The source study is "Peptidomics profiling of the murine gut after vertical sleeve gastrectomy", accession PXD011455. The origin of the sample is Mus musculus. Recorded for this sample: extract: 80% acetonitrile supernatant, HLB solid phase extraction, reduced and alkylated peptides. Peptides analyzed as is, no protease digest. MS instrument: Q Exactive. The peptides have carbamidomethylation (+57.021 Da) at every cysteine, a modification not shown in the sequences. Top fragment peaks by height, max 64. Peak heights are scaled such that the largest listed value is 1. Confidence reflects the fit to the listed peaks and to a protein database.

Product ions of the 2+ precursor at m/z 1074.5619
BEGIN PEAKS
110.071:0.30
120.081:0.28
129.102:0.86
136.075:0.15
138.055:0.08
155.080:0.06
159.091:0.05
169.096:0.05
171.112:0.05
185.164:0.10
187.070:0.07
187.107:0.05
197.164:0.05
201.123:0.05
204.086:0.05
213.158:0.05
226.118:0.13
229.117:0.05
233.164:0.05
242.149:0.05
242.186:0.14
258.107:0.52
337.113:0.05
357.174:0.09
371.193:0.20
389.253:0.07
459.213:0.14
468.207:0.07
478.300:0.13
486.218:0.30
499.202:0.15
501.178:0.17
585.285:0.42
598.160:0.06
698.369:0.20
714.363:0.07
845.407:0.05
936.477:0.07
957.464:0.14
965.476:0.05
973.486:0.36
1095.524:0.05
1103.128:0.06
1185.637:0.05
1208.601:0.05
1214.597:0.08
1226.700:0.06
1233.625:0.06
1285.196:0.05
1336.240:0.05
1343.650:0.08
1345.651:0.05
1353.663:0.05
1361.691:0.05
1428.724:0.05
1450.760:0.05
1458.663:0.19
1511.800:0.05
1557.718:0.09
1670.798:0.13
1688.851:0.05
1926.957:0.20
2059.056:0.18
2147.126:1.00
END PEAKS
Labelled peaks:
120.08,F immonium
187.07,b2
242.15,internal GAL
258.11,b3
357.17,internal GALD
371.19,b4
389.25,internal LKF
468.21,b5-H2O
478.30,y4
486.22,b5
585.29,b6
698.37,b7
957.46,b9
973.49,b17 2+
1214.60,b11
1343.65,b12
1450.76,y12
1458.66,b13
1557.72,b14
1670.80,b15
2059.06,b18
Leading candidate: (+42.01)-SGALDVLQMKEEDVLKFLA - 99%
PTMs: acetylation on the N-terminus
Molecular formula: C96H158N22O31S
Precursor mass error: -4.3 ppm
Share of listed intensity explained: 42%
Protein match: Small ribosomal subunit protein uS2 (Rpsa, P14206)
Residues: 2-20
Measured neutral mass: 2147.109 Da